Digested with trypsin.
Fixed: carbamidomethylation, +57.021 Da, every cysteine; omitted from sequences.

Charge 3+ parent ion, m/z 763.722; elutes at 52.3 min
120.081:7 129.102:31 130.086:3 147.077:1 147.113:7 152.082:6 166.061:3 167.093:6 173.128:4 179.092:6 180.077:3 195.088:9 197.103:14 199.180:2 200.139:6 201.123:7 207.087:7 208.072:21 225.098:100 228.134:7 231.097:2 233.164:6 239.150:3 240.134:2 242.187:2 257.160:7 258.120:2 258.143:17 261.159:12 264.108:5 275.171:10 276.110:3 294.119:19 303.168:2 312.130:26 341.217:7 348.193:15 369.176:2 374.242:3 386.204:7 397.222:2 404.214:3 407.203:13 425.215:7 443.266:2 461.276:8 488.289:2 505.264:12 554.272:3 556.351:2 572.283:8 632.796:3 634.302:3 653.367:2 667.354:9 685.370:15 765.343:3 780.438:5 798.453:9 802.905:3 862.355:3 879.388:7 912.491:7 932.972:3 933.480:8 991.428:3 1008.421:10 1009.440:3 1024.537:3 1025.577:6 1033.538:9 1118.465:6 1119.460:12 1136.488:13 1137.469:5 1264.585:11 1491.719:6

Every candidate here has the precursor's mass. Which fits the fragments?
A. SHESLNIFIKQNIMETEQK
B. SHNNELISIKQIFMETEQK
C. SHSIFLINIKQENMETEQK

C, SHSIFLINIKQENMETEQK. Matches among the b and y ions: 7 for A, 7 for B and 22 for C.

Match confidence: 99%
Fragment annotation: y1 = 147.11 | y2 = 275.17 | y3 = 404.21 | y4 = 505.26 | y5 = 634.30 | y6 = 765.34 | y7 = 879.39 | y8 = 1008.42 | y9 = 1136.49 | y10 = 1264.59 | y10²⁺ = 632.80 | y12 = 1491.72 | y13²⁺ = 802.91 | y15²⁺ = 932.97 | b2 = 225.10 | b3 = 312.13 | b4 = 425.22 | b5 = 572.28 | b6 = 685.37 | b7 = 798.45 | b8 = 912.49 | b9 = 1025.58 | y1-H2O = 129.10 | y1-NH3 = 130.09 | y2-H2O = 257.16 | y2-NH3 = 258.14 | y3-H2O = 386.20 | y7-NH3 = 862.36 | y9-H2O = 1118.47 | y9-NH3 = 1119.46 | b2-H2O = 207.09 | b3-H2O = 294.12 | b4-H2O = 407.20 | b5-H2O = 554.27 | b6-H2O = 667.35 | b7-H2O = 780.44 | a2 = 197.10 | a4 = 397.22 | internal-SI-CO = 173.13 | internal-IN-CO = 200.14 | internal-SI = 201.12 | internal-IN = 228.13 | internal-ET = 231.10 | internal-IF-CO = 233.16 | internal-IK = 242.19 | internal-IF = 261.16 | internal-LIN = 341.22 | internal-SIF = 348.19 | internal-IFL = 374.24 | internal-SIFL = 461.28 | internal-FLIN = 488.29 | imm(F) = 120.08